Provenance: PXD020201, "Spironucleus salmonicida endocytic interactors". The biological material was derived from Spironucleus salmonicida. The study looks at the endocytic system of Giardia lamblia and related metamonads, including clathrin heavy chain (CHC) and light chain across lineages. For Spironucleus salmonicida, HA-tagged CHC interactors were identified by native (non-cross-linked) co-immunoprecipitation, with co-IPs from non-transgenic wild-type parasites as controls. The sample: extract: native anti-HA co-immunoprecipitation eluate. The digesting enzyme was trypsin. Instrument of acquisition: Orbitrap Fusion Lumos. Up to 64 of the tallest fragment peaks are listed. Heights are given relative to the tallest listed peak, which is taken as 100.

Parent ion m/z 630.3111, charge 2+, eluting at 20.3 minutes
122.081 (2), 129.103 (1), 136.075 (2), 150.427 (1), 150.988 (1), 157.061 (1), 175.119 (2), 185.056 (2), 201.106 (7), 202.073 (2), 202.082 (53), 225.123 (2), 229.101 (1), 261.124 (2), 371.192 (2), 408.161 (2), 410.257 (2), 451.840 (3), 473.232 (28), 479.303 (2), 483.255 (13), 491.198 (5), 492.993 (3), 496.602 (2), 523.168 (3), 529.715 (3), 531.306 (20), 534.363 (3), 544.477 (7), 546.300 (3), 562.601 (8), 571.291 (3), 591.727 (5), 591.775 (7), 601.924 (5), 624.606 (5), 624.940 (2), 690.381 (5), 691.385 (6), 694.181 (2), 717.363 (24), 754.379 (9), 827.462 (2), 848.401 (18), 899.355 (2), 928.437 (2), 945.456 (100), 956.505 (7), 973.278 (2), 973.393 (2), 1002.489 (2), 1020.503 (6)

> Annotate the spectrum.
m/z 175.12: y1
m/z 185.06: b2-NH3
m/z 201.11: int(PM-CO)
m/z 202.08: b2
m/z 229.10: int(PM)
m/z 473.23: y9++
m/z 546.30: y5
m/z 717.36: y7
m/z 848.40: y8
m/z 928.44: y9-NH3
m/z 945.46: y9

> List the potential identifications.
{"SNIPMGNSNLGR": "confident, 99%"}

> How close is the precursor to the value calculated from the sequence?
Calculated m/z: 630.3117; error: -0.9 ppm.